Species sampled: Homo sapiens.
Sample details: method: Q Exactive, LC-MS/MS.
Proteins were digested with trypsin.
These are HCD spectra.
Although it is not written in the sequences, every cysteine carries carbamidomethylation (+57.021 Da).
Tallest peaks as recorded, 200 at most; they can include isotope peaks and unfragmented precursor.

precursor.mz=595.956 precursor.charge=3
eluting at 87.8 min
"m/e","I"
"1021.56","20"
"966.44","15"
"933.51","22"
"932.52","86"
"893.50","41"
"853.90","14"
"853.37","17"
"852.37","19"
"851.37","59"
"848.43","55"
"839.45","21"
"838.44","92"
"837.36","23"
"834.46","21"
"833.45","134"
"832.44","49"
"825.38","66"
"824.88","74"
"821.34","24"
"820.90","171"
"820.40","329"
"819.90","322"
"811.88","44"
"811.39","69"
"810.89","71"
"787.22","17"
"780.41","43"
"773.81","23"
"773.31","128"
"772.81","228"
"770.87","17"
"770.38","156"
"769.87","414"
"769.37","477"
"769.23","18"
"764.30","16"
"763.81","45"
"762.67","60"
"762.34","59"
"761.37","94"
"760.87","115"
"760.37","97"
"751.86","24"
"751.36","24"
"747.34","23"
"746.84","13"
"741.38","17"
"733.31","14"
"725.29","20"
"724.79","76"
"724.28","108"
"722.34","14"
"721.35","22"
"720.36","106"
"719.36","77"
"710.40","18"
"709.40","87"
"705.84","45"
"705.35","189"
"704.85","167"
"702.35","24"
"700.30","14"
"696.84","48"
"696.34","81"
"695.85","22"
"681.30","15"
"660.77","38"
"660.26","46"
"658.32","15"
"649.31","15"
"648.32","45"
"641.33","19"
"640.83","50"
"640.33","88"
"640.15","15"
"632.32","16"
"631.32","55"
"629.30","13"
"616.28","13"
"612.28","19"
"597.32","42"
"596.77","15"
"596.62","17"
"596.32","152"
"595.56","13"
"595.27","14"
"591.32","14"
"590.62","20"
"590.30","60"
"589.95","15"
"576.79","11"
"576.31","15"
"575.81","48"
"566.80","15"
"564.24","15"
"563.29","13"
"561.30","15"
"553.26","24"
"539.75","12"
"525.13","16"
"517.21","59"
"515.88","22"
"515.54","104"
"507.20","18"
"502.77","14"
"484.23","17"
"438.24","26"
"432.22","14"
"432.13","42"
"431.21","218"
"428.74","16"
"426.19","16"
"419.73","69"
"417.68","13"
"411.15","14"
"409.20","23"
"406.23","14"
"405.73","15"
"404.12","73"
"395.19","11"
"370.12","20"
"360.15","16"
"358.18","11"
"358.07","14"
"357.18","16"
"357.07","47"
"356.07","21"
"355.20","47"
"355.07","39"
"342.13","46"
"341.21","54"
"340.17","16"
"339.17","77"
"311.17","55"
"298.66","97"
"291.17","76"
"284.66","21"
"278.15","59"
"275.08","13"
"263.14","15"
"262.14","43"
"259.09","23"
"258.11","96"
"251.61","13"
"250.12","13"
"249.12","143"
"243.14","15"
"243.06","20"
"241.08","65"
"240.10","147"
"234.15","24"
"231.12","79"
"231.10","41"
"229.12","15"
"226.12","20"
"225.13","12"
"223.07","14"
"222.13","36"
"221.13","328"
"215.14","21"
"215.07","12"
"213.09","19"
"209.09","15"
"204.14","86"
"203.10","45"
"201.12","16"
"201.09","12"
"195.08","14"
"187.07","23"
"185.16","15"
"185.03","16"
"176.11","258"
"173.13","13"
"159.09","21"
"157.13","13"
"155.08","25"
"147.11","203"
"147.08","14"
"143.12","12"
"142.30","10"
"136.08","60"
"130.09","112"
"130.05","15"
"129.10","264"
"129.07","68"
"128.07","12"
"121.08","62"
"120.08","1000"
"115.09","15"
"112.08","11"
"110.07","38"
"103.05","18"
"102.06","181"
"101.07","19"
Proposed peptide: FTEEEEQLSRKMMK
Estimated confidence: 99%
Modified residues: none | Bonds covered: 10 of 13 | Neutral mass: 1784.846 Da | Residues whose order the peaks leave open: Q7-L8, S9-K11
Explained peaks:
120.08 imm(F)
769.37 y12^2
769.87 y12^2 isotope
820.40 y13^2 isotope
221.13 a2
819.90 y13^2
129.10 y1-H2O
147.11 y1
705.35 y11^2 isotope
102.06 imm(E)
820.90 y13^2 2nd isotope
704.85 y11^2
770.38 y12^2 2nd isotope
240.10 int. EQ-H2O
249.12 b2
760.87 y12-H2O^2 isotope
130.09 y1-NH3
760.37 y12-H2O^2
258.11 int. EQ
761.37 y12-H2O^2 2nd isotope
640.33 y10^2
696.34 y11-NH3^2
231.12 b2-H2O
810.89 y13-H2O^2
811.39 y13-H2O^2 isotope
241.08 int. EE-H2O
121.08 imm(F) isotope
278.15 y2
640.83 y10^2 isotope
696.84 y11-NH3^2 isotope
575.81 y9^2
705.84 y11^2 2nd isotope
811.88 y13-H2O^2 2nd isotope
780.41 y6
222.13 a2 isotope
259.09 int. EE
409.20 y3
695.85 y11-H2O^2
1021.56 y8
641.33 y10^2 2nd isotope
101.07 imm(Q)
770.87 y12^2 3rd isotope
201.12 int. LS
589.95 p-H2O^3
576.31 y9^2 isotope
502.77 y8-NH3^2
616.28 b10-H2O^2
173.13 int. LS-CO
250.12 b2 isotope